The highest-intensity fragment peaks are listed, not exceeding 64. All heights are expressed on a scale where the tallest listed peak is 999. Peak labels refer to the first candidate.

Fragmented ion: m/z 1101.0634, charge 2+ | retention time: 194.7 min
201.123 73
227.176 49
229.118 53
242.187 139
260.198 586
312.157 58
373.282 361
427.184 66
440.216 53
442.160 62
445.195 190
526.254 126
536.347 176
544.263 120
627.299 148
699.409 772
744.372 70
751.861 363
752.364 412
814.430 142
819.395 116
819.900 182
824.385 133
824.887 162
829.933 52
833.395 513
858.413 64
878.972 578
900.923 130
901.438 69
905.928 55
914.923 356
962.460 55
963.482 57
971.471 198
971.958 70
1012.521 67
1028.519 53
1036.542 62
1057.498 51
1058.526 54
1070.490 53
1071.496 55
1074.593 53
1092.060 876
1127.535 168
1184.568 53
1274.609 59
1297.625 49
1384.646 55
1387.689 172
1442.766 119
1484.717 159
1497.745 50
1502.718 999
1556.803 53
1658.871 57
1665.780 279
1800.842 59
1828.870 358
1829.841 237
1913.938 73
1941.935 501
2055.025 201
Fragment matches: 260.198 y2+ +IK | 373.282 y3+ +L | 536.347 y4+ +Y | 699.409 y5+ +Y | 814.430 y6+ +D | 1074.593 y8+ +FI | 1442.766 y11+ +PRD | 1556.803 y12+ +N | 878.972 y14++ +VT | 1036.542 y17++ +SLD | 445.195 b4+ | 544.263 b5+ +V | 1012.521 b9+ | 1127.535 b10+ +D | 1274.609 b11+ +F | 1387.689 b12+ +I | 1502.718 b13+ +D | 751.861 b13++ | 1665.780 b14+ +Y | 833.395 b14++ | 1828.870 b15+ +Y | 914.923 b15++ | 1941.935 b16+ +L | 971.471 b16++ | 2055.025 b17+ +I | 242.187 y2-H2O+ | 312.157 b3-H2O+ | 427.184 b4-H2O+ | 526.254 b5-H2O+ | 627.299 b6-H2O+ | 1484.717 b13-H2O+ | 824.385 b14-H2O++ | 824.887 b14-NH3++ | 905.928 b15-H2O++ | 962.460 b16-H2O++ | 1800.842 a15+ | 1913.938 a16+ | 1092.060 precursor-H2O++ | 201.123 internal SL | 227.176 internal LI | 229.118 internal LD | 442.160 internal DYY | 744.372 internal PRDFID | 752.364 b13++ isotope
Best candidate: ESLDVTNPRDFIDYYLIK
Probability: 99%
Not ruled out: none
Chemical formula: C101H153N23O32 | Error: +3.2 ppm | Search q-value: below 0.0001 | Measured neutral mass: 2200.112 Da

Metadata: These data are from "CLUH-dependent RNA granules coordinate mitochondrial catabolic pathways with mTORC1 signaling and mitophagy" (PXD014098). Sample origin: Mus musculus. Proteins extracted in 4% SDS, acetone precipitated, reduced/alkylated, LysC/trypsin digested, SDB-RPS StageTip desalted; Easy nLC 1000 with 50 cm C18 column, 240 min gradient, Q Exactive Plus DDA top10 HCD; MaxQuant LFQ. Experimental condition: material: primary hepatocytes; genotype: liver-specific Cluh knockout. The peptides result from digestion with trypsin. The data were collected using HCD fragmentation.